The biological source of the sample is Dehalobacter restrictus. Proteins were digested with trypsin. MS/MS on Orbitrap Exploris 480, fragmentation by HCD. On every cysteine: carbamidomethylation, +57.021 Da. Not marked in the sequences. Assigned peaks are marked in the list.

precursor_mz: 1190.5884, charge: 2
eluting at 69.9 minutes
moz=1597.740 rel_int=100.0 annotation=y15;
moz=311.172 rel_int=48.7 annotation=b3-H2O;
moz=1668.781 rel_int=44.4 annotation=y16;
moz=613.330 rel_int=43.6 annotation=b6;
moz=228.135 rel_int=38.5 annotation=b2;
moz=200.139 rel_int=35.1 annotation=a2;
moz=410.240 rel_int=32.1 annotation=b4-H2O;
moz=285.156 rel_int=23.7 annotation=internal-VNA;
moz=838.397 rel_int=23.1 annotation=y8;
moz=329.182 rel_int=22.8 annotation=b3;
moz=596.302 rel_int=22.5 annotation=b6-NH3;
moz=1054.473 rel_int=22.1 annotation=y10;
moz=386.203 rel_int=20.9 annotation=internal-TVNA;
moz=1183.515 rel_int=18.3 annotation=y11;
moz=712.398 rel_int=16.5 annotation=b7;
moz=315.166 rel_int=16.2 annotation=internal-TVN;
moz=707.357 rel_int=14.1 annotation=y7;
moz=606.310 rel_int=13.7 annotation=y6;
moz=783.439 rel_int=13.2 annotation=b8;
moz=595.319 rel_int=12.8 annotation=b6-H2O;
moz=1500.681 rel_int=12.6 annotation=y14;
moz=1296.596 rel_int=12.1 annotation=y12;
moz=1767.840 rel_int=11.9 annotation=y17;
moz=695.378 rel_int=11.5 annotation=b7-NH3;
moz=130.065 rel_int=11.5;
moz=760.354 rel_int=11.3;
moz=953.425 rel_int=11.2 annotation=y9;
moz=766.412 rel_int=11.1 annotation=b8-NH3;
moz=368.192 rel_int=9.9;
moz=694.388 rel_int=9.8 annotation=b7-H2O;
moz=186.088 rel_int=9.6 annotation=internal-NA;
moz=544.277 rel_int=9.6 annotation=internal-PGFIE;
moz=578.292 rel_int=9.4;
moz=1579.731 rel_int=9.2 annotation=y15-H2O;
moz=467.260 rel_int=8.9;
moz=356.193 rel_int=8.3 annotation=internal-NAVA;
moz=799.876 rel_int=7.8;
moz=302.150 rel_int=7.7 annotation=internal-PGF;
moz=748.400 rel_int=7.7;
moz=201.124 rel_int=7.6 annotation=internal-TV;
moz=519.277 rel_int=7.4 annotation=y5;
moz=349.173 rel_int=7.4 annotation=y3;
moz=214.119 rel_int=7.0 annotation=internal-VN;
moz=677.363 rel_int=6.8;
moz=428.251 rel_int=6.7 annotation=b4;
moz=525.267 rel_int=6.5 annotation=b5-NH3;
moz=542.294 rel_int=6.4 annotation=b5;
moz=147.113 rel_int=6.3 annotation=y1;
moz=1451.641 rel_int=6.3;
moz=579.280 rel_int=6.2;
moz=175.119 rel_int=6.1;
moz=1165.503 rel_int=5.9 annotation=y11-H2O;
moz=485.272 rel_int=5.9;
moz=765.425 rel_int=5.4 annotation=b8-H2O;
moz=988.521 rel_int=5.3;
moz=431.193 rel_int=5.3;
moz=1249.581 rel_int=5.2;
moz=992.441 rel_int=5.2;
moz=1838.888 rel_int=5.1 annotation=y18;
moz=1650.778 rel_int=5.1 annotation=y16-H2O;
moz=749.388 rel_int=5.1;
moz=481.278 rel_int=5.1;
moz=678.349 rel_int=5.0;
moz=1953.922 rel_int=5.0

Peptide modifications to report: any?
No, none.

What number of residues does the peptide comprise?
The peptide is 23 residues long.

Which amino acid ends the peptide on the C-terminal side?
Lysine, symbol K.

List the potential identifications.
1. NITVNAVAPGFIETDMTSGLSDK | 0.99

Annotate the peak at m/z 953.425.
m/z 953.425 is assigned as y9, that is, the last 9 residues (DMTSGLSDK), charge 1+.

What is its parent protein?
3-oxoacyl-[acyl-carrier-protein] reductase (fabG, A0A857DLU7), residues 176 to 198.

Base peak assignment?
The peak at m/z 1597.740 belongs to y15, i.e. the last 15 residues (PGFIETDMTSGLSDK), charge 1+.

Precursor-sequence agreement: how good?
The error is -0.2 ppm relative to the theoretical m/z of 1190.5887.